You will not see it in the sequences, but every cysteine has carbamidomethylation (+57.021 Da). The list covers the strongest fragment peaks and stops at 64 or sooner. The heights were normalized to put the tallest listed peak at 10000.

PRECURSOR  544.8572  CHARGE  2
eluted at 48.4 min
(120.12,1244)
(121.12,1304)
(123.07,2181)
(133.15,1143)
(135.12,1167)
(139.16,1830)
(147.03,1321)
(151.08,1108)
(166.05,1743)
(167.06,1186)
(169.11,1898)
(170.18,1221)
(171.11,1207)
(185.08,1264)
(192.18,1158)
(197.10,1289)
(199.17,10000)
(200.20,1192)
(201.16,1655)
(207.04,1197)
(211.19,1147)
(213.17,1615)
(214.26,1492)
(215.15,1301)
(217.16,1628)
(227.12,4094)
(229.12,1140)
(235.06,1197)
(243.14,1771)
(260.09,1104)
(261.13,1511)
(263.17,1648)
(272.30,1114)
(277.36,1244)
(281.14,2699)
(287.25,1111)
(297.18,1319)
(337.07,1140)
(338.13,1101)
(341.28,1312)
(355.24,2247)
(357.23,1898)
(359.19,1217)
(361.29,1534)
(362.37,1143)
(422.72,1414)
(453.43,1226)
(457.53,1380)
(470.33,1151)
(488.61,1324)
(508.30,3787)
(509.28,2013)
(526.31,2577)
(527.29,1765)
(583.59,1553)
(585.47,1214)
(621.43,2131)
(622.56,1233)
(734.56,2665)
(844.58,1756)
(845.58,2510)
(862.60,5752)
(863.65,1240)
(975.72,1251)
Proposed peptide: LIQLLFTLK
Estimated confidence: high, 99%
Modifications: none; Precursor error: -0.6 ppm; Bond coverage: 8 of 8; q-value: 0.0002; Protein match: Elongation factor P--(R)-beta-lysine ligase (epmA, P57642); Observed mass: 1087.700 Da; Residues whose order the peaks leave open: none
Peak assignments: 120.12 imm. F, 147.03 y1+, 199.17 a2+, 227.12 b2+, 260.09 y2+, 355.24 b3+, 361.29 y3+, 508.30 y4+, 621.43 y5+, 734.56 y6+, 844.58 y7-H2O+, 845.58 y7-NH3+, 862.60 y7+, 863.65 y7+ isotope, 975.72 y8+

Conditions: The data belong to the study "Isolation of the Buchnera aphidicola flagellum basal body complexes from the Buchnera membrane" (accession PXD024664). The sample under study is from Buchnera aphidicola str. APS (Acyrthosiphon pisum). Conditions of this sample: strain: APS (symbiont of Acyrthosiphon pisum); material: Buchnera cells isolated from pea aphids; host: Acyrthosiphon pisum line LSR1, 4th instar. The digestion used trypsin. Source instrument: Orbitrap Fusion. Fragment m/z values are accurate only to about 0.5.